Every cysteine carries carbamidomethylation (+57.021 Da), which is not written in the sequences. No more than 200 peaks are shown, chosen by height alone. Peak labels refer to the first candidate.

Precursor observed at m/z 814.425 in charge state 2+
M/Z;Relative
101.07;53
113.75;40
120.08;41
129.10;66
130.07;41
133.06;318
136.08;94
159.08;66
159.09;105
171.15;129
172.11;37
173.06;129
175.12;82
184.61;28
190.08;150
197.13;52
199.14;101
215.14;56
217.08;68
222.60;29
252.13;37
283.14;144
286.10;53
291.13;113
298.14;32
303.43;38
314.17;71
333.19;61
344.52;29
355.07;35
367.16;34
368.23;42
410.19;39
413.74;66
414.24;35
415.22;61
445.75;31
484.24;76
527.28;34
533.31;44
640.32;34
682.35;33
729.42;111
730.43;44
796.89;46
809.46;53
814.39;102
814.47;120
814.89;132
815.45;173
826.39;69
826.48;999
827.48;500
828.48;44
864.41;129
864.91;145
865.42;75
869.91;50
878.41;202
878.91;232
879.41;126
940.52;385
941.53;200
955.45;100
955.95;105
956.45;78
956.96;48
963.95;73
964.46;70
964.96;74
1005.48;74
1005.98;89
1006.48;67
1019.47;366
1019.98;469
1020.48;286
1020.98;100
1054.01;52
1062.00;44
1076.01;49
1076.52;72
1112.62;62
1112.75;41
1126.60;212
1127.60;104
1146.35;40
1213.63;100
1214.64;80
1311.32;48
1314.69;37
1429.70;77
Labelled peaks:
- y1 +R, 175.12
- y3 +SA, 333.19
- y5 +TV, 533.31
- y7 +PV, 729.42
- y8 +P, 826.48
- y8++, 413.74
- y9 +N, 940.52
- y10 +W, 1126.60
- y11 +S, 1213.63
- y12 +T, 1314.69
- y13 +D, 1429.70
- b2 +VV, 199.14
- b3 +D, 314.17
- b4 +T, 415.22
- y4-H2O, 414.24
- y8-NH3, 809.46
- b5-H2O, 484.24
- a2, 171.15
- internal SA, 159.08
- internal PV, 197.13
- internal DT, 217.08
- immonium W, 159.09
- y7 M+1, 730.43
- y8 M+1, 827.48
- y8 M+2, 828.48
- y9 M+1, 941.53
- y10 M+1, 1127.60
- y11 M+1, 1214.64
Hits:
* VVDTSWNPPVTVSAR | 0.99
Calculated mass: 1626.8366 Da; Share of listed intensity explained: 40%; Species: Mycobacterium tuberculosis; Order not shown by the fragments: P9-V10, T11-V12, S13-A14

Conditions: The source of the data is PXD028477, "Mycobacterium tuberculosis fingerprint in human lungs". Organisms in this study: Homo sapiens and Mycobacterium tuberculosis H37Rv. The sample was digested using trypsin. Tandem mass spectra were obtained on Q Exactive HF-X.